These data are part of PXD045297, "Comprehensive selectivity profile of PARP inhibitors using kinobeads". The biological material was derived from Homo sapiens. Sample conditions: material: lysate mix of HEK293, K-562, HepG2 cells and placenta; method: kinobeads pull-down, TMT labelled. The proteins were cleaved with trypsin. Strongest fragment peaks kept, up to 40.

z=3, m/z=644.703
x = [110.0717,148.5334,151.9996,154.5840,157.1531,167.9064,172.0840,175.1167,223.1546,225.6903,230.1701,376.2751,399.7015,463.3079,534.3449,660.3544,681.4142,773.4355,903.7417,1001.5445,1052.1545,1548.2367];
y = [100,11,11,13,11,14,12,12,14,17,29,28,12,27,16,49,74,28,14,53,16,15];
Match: (tmt)-ANSSAIIDHIFASK(tmt) (99%)
Modified residues: a TMT 6/10/11-plex tag on the N-terminus and a TMT 6/10/11-plex tag on K14
Molecular formula: C81[13C]8H144N20[15N]2O25
Bonds covered: 7 of 13
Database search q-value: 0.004
Assignments:
110.0717 Imm-H
223.1546 y2-H2O²⁺
230.1701 cleaved tag
376.2751 y1
463.3079 y2
534.3449 y3
660.3544 b5
681.4142 y4
773.4355 b6
1001.5445 b8